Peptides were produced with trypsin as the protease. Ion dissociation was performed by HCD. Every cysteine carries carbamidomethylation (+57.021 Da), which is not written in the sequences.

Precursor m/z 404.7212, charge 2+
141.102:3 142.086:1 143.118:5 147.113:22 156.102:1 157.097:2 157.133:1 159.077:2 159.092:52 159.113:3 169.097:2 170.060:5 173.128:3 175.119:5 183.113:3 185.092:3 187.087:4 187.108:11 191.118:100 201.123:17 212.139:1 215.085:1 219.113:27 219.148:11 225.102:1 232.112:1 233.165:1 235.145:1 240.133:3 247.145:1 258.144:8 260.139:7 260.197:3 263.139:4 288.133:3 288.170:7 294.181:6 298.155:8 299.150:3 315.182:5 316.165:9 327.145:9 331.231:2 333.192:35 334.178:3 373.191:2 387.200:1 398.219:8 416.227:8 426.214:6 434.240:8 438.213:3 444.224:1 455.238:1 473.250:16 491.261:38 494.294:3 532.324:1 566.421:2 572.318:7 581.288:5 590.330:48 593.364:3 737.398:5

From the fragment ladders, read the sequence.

The uncharged mass of the precursor at m/z 404.7212 (2+) is 807.428 Da.

y series, C-terminal end first, starting from the mass of water plus a proton (19.018):
y1 147.113: +128.095 = K
y2 333.192: +186.079 = W
y3 434.240: +101.048 = T
y4 491.261: +57.021 = G
y5 590.330: +99.069 = V
y6 737.398: +147.068 = F
From the end of the y ladder to the whole peptide (MH+): 71.04 = A

This spectrum was matched to AFVGTWK, which has a computed mass of 807.428 Da.

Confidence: confident
Ion assignments: y1 (147.113); y2 (333.192); y3 (434.240); y4 (491.261); y5 (590.330); y6 (737.398); b2 (219.113); y2-H2O (315.182); y2-NH3 (316.165); y3-H2O (416.227); y4-H2O (473.250); y5-H2O (572.318); a2 (191.118); int. VG (157.097); int. GT (159.077); int. FV-CO (219.148); int. VGT-H2O (240.133); int. FV (247.145); int. VGT (258.144); int. TW-CO (260.139); int. TW (288.133); int. VGTW (444.224); imm. W (159.092)